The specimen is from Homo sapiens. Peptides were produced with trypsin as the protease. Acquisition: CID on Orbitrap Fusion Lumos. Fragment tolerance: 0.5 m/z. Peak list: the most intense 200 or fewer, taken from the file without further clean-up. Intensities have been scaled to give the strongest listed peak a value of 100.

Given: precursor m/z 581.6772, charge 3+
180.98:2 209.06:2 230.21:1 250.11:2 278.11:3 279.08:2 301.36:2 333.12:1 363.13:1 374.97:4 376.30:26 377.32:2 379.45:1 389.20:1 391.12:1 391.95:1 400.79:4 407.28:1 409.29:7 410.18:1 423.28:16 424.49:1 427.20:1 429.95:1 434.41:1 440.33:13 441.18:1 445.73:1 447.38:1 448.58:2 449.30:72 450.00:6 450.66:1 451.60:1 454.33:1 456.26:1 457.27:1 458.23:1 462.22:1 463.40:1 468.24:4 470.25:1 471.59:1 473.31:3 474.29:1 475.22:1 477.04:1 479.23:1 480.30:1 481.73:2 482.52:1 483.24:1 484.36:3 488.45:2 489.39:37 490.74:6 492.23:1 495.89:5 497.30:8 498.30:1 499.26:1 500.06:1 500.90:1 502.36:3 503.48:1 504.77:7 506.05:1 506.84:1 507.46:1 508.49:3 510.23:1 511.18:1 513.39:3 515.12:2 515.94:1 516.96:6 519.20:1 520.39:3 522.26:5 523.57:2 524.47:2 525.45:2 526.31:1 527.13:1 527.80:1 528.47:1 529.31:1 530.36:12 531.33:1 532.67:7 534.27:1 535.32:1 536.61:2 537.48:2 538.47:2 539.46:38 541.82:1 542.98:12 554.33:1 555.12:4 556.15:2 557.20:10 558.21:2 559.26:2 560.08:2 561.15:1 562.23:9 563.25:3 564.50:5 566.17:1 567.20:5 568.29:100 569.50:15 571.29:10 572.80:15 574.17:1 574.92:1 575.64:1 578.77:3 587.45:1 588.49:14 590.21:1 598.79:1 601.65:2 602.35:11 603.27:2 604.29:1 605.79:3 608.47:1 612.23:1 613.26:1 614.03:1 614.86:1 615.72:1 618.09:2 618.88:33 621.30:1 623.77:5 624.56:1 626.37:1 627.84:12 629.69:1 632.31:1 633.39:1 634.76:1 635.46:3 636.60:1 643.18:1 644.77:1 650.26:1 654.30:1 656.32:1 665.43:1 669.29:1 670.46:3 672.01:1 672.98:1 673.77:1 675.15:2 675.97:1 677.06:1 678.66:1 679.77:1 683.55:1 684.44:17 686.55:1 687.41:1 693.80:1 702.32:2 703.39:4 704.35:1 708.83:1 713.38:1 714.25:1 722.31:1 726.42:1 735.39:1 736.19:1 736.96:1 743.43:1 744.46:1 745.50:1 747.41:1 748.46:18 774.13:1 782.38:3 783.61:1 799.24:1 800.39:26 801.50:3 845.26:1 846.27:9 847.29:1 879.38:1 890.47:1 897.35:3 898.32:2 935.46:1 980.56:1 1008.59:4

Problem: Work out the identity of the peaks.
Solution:
376.30  y_1
489.39  y_2
602.35  y_3
703.39  y_4
800.39  y_5
449.30  y_6 2+
588.49  y_8 2+
623.77  y_9 2+
497.30  b_3
568.29  b_4
846.27  b_6
571.29  b_9 2+
627.84  b_10 2+
684.44  b_11 2+
440.33  y_6-H2O 2+
490.74  y_7-H3PO4 2+
748.46  b_6-H3PO4
423.28  b_7-H3PO4 2+
522.26  b_9-H3PO4 2+
562.23  b_9-H2O 2+
578.77  b_10-H3PO4 2+
618.88  b_10-H2O 2+
635.46  b_11-H3PO4 2+
539.46  y_8-H3PO4 2+ or y_7 2+
377.32  y_1 13C
498.30  b_3 13C
603.27  y_3 13C
704.35  y_4 13C
801.50  y_5 13C
847.29  b_6 13C

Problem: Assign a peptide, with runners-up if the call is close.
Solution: (tmt)-APVAPT(ph)PPTLIK(tmt), 99%

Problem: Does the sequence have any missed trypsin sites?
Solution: No, none.

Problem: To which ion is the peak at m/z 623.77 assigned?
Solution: At m/z 623.77 the ion is y_9 2+, which denotes the last 9 residues (APTPPTLIK), charge 2+.

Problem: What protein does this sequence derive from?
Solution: Histone-lysine N-methyltransferase 2D (KMT2D, O14686), residues 1190 to 1201.

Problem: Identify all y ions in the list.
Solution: y1, y2, y3, y4, y5, y6, y8 and y9.